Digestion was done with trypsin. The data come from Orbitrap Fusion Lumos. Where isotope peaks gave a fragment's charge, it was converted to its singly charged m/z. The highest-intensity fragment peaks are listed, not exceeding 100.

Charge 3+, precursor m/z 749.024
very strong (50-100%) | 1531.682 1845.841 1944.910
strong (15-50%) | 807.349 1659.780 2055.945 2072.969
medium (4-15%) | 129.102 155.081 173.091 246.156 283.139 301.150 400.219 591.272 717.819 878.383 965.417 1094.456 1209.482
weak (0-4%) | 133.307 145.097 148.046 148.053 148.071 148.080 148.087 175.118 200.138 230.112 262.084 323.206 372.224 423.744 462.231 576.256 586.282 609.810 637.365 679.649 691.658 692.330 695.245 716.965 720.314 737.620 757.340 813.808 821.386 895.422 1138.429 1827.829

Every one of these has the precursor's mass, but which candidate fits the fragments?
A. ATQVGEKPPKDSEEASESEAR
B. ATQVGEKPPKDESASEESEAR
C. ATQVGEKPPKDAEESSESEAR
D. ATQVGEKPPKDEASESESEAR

Answer: B, ATQVGEKPPKDESASEESEAR. Matched b and y fragment ions: 17 for A, 20 for B, 16 for C and 18 for D.

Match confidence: almost certain, 99%
Assigned peaks: a2 = 145.097, b2-18 = 155.081, b2 = 173.091, y1 = 175.118, internal TQ = 230.112, y2 = 246.156, b3-18 = 283.139, b3 = 301.150, internal KPP = 323.206, a4 = 372.224, b4 = 400.219, y4 = 462.231, b6 = 586.282, y5 = 591.272, y19(3+) = 691.658, y13(2+) = 717.819, y6 = 720.314, y14-18(2+) = 757.340, y7 = 807.349, y15-18(2+) = 821.386, y8 = 878.383, y9 = 965.417, y10 = 1094.456, y11 = 1209.482, y14 = 1531.682, y15 = 1659.780, y17-18 = 1827.829, y17 = 1845.841, y18 = 1944.910, y19-17 = 2055.945, y19 = 2072.969